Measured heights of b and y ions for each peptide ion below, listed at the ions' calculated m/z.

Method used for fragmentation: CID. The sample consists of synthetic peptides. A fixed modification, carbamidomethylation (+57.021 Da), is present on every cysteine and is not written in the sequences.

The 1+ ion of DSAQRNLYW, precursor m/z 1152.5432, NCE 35
558.263 = 0.03 (b5)
672.306 = 0.02 (b6)
751.389 = 0.03 (y5)
785.390 = 0.02 (b7)
948.453 = 0.10 (b8)
950.484 = 0.02 (y7)
1037.516 = 1.00 (y8)

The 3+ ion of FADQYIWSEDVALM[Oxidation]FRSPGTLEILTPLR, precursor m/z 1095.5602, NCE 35
334.140 = 0.01 (b3)
385.256 = 0.01 (y3)
462.198 = 0.02 (b4)
486.303 = 0.03 (y4)
556.837 = 0.02 (y10++)
599.388 = 0.02 (y5)
625.262 = 0.06 (b5)
648.880 = 0.01 (y12++)
712.472 = 0.03 (y6)
726.930 = 0.06 (y13++)
738.346 = 0.08 (b6)
800.464 = 0.10 (y14++)
841.514 = 0.05 (y7)
873.982 = 0.12 (y15++)
924.425 = 0.07 (b7)
930.524 = 0.12 (y16++)
954.598 = 0.04 (y8)
966.043 = 0.14 (y17++)
994.964 = 0.04 (b16++)
1011.457 = 0.04 (b8)
1015.577 = 0.14 (y18++)
1038.480 = 0.06 (b17++)
1055.646 = 0.05 (y9)
1073.090 = 0.08 (y19++)
1087.007 = 0.03 (b18++)
1112.667 = 0.01 (y10)
1115.517 = 0.04 (b19++)
1137.612 = 0.14 (y20++)
1140.500 = 0.02 (b9)
1166.041 = 0.02 (b20++)
1181.128 = 0.55 (y21++)
1209.720 = 0.06 (y11)
1222.583 = 0.02 (b21++)
1255.527 = 0.03 (b10)
1274.167 = 1.00 (y22++)
1287.104 = 0.03 (b22++)
1296.752 = 0.04 (y12)
1330.709 = 0.49 (y23++)
1343.646 = 0.04 (b23++)
1354.595 = 0.02 (b11)
1400.189 = 0.07 (b24++)
1412.241 = 0.18 (y24++)
1425.632 = 0.03 (b12)
1450.712 = 0.03 (b25++)
1476.270 = 0.04 (y25++)
1499.239 = 0.06 (b26++)
1533.784 = 0.03 (y26++)
1538.716 = 0.02 (b13)
1555.781 = 0.03 (b27++)
1599.922 = 0.01 (y14)
1685.752 = 0.02 (b14)
1860.041 = 0.02 (y16)

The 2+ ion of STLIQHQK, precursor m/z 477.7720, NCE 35
147.113 = 0.04 (y1)
189.087 = 0.13 (b2)
275.171 = 0.20 (y2)
302.171 = 0.24 (b3)
327.190 = 0.03 (y5++)
383.732 = 1.00 (y6++)
404.719 = 0.03 (b7++)
412.230 = 0.26 (y3)
415.255 = 0.14 (b4)
434.256 = 0.11 (y7++)
540.289 = 0.58 (y4)
543.314 = 0.04 (b5)
653.373 = 0.88 (y5)
680.373 = 0.36 (b6)
766.457 = 0.41 (y6)
808.431 = 0.24 (b7)